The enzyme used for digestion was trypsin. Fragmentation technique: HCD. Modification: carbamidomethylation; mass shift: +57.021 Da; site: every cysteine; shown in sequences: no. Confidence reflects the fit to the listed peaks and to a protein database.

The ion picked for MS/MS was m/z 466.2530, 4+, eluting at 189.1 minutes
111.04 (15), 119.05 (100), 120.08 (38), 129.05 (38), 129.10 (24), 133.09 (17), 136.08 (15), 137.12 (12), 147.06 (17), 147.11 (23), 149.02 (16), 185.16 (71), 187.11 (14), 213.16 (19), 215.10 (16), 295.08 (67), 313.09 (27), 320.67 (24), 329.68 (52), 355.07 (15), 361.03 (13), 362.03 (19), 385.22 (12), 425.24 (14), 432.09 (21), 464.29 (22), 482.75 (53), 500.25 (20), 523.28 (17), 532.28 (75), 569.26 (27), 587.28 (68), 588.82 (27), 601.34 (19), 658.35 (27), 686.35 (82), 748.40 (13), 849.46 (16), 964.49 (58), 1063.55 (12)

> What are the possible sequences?
LRN(deam)DSVIVDTFHGLFK, 0.99

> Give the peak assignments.
120.08: immonium F | 129.10: y1-H2O | 147.11: y1 | 185.16: int VI-CO | 187.11: int SV | 213.16: int VI | 215.10: int VD | 385.22: b3 | 425.24: y7^2 | 464.29: y4 | 482.75: y8^2 | 500.25: b4 | 523.28: y9-H2O^2 | 532.28: y9^2 | 569.26: b5-H2O | 587.28: b5 | 588.82: y10^2 | 601.34: y5 | 658.35: a6 | 686.35: b6 | 748.40: y6 | 849.46: y7 | 964.49: y8 | 1063.55: y9

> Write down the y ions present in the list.
y1, y4, y5, y6, y7, y8, y9 and y10.